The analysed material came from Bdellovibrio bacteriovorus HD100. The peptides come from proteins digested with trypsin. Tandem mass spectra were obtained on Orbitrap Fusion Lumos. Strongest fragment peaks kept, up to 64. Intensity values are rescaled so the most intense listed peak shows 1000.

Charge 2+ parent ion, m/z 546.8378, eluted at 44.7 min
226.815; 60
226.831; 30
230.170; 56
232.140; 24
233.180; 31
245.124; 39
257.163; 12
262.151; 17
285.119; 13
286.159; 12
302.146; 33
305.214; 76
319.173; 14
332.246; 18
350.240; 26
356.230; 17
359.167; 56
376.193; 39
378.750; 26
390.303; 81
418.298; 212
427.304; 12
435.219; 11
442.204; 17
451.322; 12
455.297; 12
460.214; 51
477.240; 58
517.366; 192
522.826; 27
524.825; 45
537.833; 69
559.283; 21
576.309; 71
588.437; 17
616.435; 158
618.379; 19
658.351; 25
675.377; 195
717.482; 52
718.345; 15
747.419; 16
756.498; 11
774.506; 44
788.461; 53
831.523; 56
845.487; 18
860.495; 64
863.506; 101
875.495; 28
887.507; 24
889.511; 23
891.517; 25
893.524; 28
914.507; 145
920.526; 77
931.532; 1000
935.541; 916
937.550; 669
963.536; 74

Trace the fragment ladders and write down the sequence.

Converting the precursor at m/z 546.8378 (2+) to neutral mass gives 1091.661 Da.

y series from the C-terminal end, starting value H2O + H+ (19.018):
y2 262.151: +243.133 = maybe R + S; order not shown
y3 319.173: +57.022 = G
y4 376.193: +57.020 = G
y5 477.240: +101.047 = T
y6 576.309: +99.069 = V
y7 675.377: +99.068 = V
From the final y ion to the full peptide (MH+): 417.29 = L/I with the terminal +304.21

Starting from a proton (1.007), the b series reads from the N-terminus:
b1 418.298: +417.291 = L/I with the terminal +304.21
b2 517.366: +99.068 = V
b3 616.435: +99.069 = V
b4 717.482: +101.047 = T
b5 774.506: +57.024 = G
b6 831.523: +57.017 = G
Delta mass, final b ion to full peptide (MH+ minus water): 243.13 = maybe R + S; order not shown

Result: [TMTpro]-LVVTGG<243.133>, incomplete where a mass is shown. Read L as L or I.

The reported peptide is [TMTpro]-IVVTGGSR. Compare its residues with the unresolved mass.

243.133 Da is SR, whose residues add up to 243.133.
The whole peptide comes to 1091.662 Da, against 1091.661 measured.

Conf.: confident
What each peak is: y2-NH3 245.124; y2 262.151; y3-NH3 302.146; tag ion 305.214; y3 319.173; y4-NH3 359.167; y4 376.193; a1 390.303; b1 418.298; y5-NH3 460.214; y5 477.240; b2 517.366; precursor-H2O^2 537.833; y6-NH3 559.283; y6 576.309; a3 588.437; b3 616.435; y7-NH3 658.351; y7 675.377; b4 717.482; b5-H2O 756.498; b5 774.506; b6 831.523